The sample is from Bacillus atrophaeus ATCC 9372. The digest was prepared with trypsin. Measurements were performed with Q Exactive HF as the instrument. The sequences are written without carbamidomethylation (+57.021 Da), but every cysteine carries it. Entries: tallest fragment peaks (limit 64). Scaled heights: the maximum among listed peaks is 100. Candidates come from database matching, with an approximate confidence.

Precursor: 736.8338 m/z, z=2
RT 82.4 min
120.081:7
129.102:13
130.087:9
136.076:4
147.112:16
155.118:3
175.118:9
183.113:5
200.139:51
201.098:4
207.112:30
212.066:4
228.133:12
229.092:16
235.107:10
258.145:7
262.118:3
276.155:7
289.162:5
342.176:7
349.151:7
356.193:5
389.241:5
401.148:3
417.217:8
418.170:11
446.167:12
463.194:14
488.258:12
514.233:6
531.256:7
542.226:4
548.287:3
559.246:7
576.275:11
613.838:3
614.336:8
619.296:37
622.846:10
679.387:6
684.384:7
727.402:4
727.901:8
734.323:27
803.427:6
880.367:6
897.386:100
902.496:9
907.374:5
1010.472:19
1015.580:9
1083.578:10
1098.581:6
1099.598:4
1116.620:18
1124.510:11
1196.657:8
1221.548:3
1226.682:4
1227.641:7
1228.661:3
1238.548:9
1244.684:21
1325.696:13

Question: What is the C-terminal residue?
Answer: Arginine, written R.

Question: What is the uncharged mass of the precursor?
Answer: 1471.653 Da. Working: subtract the proton mass 1.00728 from the m/z, then multiply by 2.

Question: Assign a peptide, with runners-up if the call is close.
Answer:
1. SFNNIYDMAQNR [99%]

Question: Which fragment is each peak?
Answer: y1 (175.118) | y2 (289.162) | y3 (417.217) | y4 (488.258) | y5 (619.296) | y6 (734.323) | y7 (897.386) | y8 (1010.472) | y9 (1124.510) | y10 (1238.548) | b2 (235.107) | b3 (349.151) | b4 (463.194) | b5 (576.275) | y7-NH3 (880.367) | b4-NH3 (446.167) | b5-NH3 (559.246) | a2 (207.112) | int. NN-CO (201.098) | int. NN (229.092) | int. FN (262.118) | int. NNI (342.176) | imm F (120.081) | imm Y (136.076)
Looks chimeric with: NIQTIVREELEK (2+), giving y1 (147.112) | b2 (228.133) | y2 (276.155) | b3 (356.193) | y3 (389.241) | y6 (803.427) | y7 (902.496) | y8 (1015.580) | b9 (1083.578) | y9 (1116.620) | b10 (1196.657) | y10 (1244.684) | b11 (1325.696)